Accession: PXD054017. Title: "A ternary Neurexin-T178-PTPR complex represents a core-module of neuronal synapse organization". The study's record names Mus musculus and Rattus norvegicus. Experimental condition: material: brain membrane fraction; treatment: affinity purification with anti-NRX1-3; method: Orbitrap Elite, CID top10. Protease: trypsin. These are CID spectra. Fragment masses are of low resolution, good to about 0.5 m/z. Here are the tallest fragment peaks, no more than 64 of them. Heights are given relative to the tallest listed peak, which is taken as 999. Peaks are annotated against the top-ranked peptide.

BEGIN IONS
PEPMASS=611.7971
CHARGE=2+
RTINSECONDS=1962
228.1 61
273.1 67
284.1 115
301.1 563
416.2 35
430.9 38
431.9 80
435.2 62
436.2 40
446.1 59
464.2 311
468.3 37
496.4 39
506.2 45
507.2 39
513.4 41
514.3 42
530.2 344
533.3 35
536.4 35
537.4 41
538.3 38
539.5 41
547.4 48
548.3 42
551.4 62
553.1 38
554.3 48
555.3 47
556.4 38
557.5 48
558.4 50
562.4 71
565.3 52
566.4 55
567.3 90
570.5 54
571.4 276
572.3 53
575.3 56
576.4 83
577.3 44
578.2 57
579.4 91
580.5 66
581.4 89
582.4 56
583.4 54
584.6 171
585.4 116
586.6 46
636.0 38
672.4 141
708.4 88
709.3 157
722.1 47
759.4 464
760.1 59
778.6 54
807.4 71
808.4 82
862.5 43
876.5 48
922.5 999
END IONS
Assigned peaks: 273.1 -> a2; 301.1 -> b2; 446.1 -> b3-H2O; 464.2 -> b3; 496.4 -> y4-H2O; 514.3 -> y4; 530.2 -> y9 2+; 551.4 -> b4; 567.3 -> y5-H2O; 585.4 -> y5; 672.4 -> y6; 709.3 -> b6; 759.4 -> y7; 922.5 -> y8
Plausible peptides: {"YHYSSAT(fo)IPR": "85%"}
PTMs: formylation on T7
Chemical formula: C55H79N15O17
Calculated monoisotopic mass: 1221.5778 Da
Precursor mass error: +1.5 ppm